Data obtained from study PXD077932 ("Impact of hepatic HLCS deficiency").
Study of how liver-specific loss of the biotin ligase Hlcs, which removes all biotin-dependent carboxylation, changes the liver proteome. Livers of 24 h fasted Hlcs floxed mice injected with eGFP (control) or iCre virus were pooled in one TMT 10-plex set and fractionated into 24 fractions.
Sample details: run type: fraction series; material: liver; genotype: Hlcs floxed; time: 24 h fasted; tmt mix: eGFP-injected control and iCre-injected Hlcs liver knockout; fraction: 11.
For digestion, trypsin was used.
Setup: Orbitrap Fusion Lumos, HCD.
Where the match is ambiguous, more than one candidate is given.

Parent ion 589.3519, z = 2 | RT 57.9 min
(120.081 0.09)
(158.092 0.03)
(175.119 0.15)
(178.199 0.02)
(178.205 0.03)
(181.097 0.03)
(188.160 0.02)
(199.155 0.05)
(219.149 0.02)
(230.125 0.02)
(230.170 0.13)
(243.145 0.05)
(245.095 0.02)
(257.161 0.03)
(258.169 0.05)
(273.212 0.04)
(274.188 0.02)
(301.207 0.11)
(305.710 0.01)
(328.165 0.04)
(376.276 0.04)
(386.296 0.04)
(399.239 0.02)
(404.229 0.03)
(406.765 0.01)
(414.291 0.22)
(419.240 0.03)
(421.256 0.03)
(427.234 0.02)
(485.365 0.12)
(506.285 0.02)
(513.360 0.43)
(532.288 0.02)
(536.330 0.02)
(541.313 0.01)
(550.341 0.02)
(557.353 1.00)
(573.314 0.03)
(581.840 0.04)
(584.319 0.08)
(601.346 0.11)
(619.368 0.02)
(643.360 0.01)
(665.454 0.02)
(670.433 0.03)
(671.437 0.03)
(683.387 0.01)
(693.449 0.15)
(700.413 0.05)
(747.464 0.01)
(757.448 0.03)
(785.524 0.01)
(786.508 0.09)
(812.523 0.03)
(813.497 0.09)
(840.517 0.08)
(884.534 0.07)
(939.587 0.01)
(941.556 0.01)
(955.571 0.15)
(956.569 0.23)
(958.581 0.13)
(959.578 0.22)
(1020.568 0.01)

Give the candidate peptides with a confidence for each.
[+229.1629]-ALVPM[+15.9949]FVR (prob. 99%)

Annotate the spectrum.
557.35 is precursor-CH4SO++; 513.36 is b3; 414.29 is b2; 693.45 is b5-CH4SO; 175.12 is y1; 230.17 is cleaved tag; 485.37 is a3; 301.21 is b1; 601.35 is y5-CH4SO; 813.50 is y7-CH4SO; 120.08 is Imm-F; 840.52 is b6-CH4SO; 700.41 is y6-CH4SO; 386.30 is a2; 273.21 is a1; 757.45 is b5; 404.23 is y3-NH3; 421.26 is y3; 257.16 is y2-NH3; 158.09 is y1-NH3; 274.19 is y2; 939.59 is b7-CH4SO

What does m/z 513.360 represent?
m/z 513.360 is labelled b3, which refers to the first 3 residues (ALV), charge 1+.

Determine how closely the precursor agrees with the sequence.
theoretical_mz=589.3519; error=0.0 ppm.